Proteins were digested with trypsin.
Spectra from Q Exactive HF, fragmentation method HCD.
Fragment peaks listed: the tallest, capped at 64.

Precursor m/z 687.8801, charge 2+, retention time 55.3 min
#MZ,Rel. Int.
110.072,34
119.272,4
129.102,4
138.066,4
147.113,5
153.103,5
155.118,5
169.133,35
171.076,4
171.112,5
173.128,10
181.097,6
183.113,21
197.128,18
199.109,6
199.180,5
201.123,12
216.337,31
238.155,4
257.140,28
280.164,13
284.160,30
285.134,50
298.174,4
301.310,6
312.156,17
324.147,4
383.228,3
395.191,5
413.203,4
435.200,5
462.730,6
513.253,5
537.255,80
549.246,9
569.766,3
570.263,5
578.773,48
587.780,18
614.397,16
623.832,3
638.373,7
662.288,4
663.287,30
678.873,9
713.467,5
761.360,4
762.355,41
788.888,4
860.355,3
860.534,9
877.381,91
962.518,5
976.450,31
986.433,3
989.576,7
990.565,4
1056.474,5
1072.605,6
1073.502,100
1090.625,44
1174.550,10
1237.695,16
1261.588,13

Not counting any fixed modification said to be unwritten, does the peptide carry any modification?
No modification to report.

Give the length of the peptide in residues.
Length: 11 residues.

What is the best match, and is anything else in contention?
HFTEFVPLRTK
Estimated confidence: 99%

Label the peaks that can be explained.
110.072 [Imm-H], 129.102 [y1-H2O+], 147.113 [y1+], 257.140 [a2+], 285.134 [b2+], 614.397 [y5+], 662.288 [b5+], 678.873 [precursor-H2O++], 713.467 [y6+], 761.360 [b6+], 860.534 [y7+], 989.576 [y8+], 1072.605 [y9-H2O+], 1090.625 [y9+], 1237.695 [y10+]